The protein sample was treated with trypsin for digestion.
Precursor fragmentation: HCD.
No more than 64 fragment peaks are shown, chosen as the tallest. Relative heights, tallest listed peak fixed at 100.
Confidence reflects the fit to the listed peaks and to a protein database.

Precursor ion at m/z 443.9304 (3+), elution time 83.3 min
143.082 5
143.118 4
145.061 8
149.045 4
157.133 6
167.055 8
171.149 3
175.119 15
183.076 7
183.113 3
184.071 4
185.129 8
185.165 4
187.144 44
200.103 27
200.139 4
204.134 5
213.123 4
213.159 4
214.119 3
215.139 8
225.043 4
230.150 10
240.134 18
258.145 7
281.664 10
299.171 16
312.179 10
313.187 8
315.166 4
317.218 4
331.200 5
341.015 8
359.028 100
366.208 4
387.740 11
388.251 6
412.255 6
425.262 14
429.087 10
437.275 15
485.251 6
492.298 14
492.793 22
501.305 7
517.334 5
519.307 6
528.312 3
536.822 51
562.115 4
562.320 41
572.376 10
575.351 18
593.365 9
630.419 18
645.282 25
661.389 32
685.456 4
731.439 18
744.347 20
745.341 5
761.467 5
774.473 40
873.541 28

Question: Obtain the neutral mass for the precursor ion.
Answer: That works out to 1328.769 Da: (m/z − 1.00728) × 3.

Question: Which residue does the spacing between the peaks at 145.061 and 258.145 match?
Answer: Observed 113.084, residue mass 113.084, matched to leucine or isoleucine (L/I).

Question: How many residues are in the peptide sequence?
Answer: The peptide has 11 residues.

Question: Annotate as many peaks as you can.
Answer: 145.061 b1+, 157.133 int(IA-CO), 175.119 y1+, 185.129 int(IA), 185.165 int(VL-CO), 200.103 int(AQ), 213.159 int(VL), 230.150 a2+, 240.134 b2-H2O+, 258.145 b2+, 281.664 y4++, 299.171 int(AQV), 312.179 y2+, 313.187 int(IAQ), 331.200 y5++, 387.740 y6++, 412.255 int(IAQV), 425.262 y3+, 437.275 y7++, 492.793 y8-NH3++, 501.305 y8++, 528.312 y9-NH3++, 536.822 y9++, 562.320 y4+, 593.365 y10++, 661.389 y5+, 774.473 y6+, 873.541 y7+

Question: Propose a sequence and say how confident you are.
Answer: (+43.01)-TIAQVLVHLHR (confidence 0.99)

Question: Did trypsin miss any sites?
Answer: No missed sites.

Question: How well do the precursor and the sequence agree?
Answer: Calculated m/z 443.9298 implies an error of +1.3 ppm.